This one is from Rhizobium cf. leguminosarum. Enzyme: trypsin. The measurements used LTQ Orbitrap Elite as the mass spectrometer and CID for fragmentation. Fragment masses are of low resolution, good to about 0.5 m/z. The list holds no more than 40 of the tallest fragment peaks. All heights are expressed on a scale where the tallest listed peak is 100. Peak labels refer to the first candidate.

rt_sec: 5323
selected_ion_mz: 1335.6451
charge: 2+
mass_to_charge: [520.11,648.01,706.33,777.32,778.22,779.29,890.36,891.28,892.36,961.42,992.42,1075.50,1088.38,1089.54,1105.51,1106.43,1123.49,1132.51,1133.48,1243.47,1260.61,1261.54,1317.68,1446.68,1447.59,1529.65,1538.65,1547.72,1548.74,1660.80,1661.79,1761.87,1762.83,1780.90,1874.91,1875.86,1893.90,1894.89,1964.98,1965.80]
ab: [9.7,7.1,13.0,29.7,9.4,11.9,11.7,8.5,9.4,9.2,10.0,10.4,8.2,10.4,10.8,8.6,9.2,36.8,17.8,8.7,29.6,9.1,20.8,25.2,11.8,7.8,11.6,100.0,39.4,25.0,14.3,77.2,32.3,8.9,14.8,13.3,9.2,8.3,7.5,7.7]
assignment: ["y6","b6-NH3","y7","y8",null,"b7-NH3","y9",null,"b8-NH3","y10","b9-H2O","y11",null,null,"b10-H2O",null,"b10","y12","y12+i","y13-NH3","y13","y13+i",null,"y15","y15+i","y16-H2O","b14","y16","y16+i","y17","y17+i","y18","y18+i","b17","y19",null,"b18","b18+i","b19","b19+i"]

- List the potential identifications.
  STFNNTMITITDAQGNAIAWSSAGAK, 0.99

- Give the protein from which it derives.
  Small ribosomal subunit protein uS11 (rpsK, B5ZZ56, Rhizobium leguminosarum), residues 25 to 50.